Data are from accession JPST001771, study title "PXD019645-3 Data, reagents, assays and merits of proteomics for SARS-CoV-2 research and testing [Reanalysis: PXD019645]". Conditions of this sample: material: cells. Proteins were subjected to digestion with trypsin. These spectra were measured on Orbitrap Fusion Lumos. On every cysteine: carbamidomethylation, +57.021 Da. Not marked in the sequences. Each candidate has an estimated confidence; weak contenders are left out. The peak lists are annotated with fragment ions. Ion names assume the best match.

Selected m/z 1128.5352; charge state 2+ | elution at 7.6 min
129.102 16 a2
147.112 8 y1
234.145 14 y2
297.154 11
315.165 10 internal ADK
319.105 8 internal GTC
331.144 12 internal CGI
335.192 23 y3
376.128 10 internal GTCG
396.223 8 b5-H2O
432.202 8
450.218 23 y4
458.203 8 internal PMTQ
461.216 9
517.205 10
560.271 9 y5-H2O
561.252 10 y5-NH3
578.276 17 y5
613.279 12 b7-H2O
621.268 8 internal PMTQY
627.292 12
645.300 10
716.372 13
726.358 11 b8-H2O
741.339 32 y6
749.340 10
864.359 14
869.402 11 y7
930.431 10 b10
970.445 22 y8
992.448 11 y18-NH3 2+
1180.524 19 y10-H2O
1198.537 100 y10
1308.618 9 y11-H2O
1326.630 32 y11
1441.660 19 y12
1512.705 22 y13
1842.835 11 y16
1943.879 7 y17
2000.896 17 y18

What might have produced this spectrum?
VGVGTCGIADKPMTQYQDTSK - very strong, 99%

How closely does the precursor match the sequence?
Using the theoretical m/z of 1128.5354, one obtains an error of -0.2 ppm.

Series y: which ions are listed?
y1, y2, y3, y4, y5, y6, y7, y8, y10, y11, y12, y13, y16, y17 and y18.